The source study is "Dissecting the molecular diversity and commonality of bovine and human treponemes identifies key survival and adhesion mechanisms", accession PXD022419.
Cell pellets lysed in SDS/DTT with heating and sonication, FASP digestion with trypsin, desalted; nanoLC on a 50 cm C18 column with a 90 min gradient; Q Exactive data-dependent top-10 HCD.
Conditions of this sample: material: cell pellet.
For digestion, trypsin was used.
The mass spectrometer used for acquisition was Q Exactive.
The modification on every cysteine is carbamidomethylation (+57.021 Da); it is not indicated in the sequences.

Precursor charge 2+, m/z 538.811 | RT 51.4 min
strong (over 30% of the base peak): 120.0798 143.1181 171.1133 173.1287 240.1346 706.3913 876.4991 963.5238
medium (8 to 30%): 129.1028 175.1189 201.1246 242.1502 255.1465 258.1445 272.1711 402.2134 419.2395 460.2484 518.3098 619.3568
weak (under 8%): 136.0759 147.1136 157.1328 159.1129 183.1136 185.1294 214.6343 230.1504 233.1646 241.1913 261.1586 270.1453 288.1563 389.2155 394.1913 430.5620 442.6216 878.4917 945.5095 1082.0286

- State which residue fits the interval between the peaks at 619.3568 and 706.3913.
  The distance between the peaks is 87.0345, which fits the residue mass of serine (S), 87.0320.

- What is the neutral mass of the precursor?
  1075.607 Da; that is (m/z − 1.00728) times 2.

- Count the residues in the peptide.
  10 residues.

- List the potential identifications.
  ISGLSTVFPR (confidence 99%)

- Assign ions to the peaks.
  120.0798 immonium F | 143.1181 internal GL-CO | 171.1133 internal GL | 173.1287 a2 | 175.1189 y1 | 183.1136 b2-H2O | 201.1246 b2 | 230.1504 a3 | 240.1346 b3-H2O | 255.1465 y2-NH3 | 258.1445 b3 | 270.1453 internal STV-H2O | 272.1711 y2 | 288.1563 internal STV | 402.2134 y3-NH3 | 419.2395 y3 | 518.3098 y4 | 619.3568 y5 | 706.3913 y6 | 876.4991 y8 | 945.5095 y9-H2O | 963.5238 y9

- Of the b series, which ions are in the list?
  b2 and b3.

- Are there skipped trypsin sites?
  There are none.

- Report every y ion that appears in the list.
  y1, y2, y3, y4, y5, y6, y8 and y9.

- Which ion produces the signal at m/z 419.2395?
  Ion: y3. m/z: 419.2395. Corresponds to the last 3 residues (FPR), charge 1+.